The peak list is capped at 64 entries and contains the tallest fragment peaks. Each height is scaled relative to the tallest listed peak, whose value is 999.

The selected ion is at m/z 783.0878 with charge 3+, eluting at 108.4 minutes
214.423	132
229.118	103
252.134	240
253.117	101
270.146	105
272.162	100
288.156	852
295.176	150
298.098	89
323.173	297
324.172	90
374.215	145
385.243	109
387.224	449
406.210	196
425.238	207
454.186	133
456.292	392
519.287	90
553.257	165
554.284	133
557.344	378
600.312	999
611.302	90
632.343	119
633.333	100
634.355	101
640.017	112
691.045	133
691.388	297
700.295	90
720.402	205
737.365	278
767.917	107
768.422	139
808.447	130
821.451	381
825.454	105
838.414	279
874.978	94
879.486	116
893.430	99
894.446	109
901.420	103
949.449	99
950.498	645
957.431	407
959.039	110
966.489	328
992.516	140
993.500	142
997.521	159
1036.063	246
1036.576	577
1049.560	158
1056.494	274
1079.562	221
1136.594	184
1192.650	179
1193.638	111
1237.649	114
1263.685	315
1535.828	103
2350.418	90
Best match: SK(lac)VPVLDEGLTSVETYTPAIR
Est. probability: 75%
Other possibilities: -
Measured neutral mass: 2346.242 Da
Labelled peaks:
214.423	132 ?
229.118	103 ?
252.134	240 ?
253.117	101 ?
270.146	105 b2-H2O
272.162	100 GLT internal
288.156	852 b2
295.176	150 ?
298.098	89 ?
323.173	297 ?
324.172	90 ?
374.215	145 ?
385.243	109 ?
387.224	449 b3
406.210	196 ?
425.238	207 PVLD internal
454.186	133 ?
456.292	392 y4
519.287	90 ?
553.257	165 ?
554.284	133 PVLDE internal
557.344	378 y5
600.312	999 ?
611.302	90 PVLDEG internal
632.343	119 ?
633.333	100 ?
634.355	101 ?
640.017	112 ?
691.045	133 ?
691.388	297 ?
700.295	90 ?
720.402	205 y6
737.365	278 ?
767.917	107 ?
768.422	139 ?
808.447	130 ?
821.451	381 y7
825.454	105 ?
838.414	279 ?
874.978	94 ?
879.486	116 ?
893.430	99 ?
894.446	109 ?
901.420	103 ?
949.449	99 ?
950.498	645 y8
957.431	407 ?
959.039	110 ?
966.489	328 ?
992.516	140 ?
993.500	142 ?
997.521	159 b9
1036.063	246 ?
1036.576	577 ?
1049.560	158 y9
1056.494	274 ?
1079.562	221 ?
1136.594	184 y10
1192.650	179 ?
1193.638	111 b11-H2O
1237.649	114 y11
1263.685	315 ?
1535.828	103 ?
2350.418	90 ?

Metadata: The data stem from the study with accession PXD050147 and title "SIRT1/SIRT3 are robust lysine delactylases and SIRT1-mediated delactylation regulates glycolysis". Sample from Homo sapiens. Sample details: strain: HepG2; material: cells; health: hepatoblastoma; genotype: SIRT1 knockout; extract: lysine lactylation peptide enrichment (pan anti-Kla). The digestion used trypsin. Acquisition: HCD on Q Exactive HF.